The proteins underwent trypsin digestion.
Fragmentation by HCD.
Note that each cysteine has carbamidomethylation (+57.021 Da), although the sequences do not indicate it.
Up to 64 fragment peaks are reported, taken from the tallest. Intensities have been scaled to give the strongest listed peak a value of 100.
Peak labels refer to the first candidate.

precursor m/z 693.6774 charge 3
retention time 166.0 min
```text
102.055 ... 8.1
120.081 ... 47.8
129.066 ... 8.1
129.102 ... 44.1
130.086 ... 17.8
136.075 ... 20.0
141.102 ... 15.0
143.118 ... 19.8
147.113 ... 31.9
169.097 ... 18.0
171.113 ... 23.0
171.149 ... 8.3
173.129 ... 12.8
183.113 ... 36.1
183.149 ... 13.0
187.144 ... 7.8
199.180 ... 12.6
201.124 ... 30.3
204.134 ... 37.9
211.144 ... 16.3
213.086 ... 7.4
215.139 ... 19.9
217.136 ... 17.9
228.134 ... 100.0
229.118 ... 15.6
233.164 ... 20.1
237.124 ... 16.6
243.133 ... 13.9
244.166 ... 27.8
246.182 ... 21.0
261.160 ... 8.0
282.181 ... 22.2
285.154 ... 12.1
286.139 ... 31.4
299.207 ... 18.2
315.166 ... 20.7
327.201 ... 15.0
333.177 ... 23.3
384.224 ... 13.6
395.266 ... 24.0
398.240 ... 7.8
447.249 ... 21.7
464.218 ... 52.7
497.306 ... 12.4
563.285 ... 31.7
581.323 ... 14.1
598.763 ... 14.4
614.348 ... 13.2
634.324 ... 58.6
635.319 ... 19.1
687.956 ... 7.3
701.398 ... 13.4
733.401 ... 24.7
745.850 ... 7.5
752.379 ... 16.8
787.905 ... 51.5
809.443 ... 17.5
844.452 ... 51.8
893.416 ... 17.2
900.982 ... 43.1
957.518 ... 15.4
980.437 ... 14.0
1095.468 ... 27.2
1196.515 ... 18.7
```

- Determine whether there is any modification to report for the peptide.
  Yes, this peptide has deamidation on N12.

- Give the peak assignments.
  y1 147.113
y2 204.134
y3 333.177
y4 464.218
y5 563.285
y6 634.324
y7 733.401
y8 893.416
y9 980.437
y10 1095.468
y11 1196.515
y11++ 598.763
b2 129.066
b3 228.134
b4 327.201
b5 384.224
b6 497.306
y1-H2O 129.102
y1-NH3 130.086
y3-H2O 315.166
a4 299.207
internal GID 286.139
immonium E 102.055

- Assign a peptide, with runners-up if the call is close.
  GAVVGIDLGTTN(+0.98)SCVAVMEGK (firm, 99%)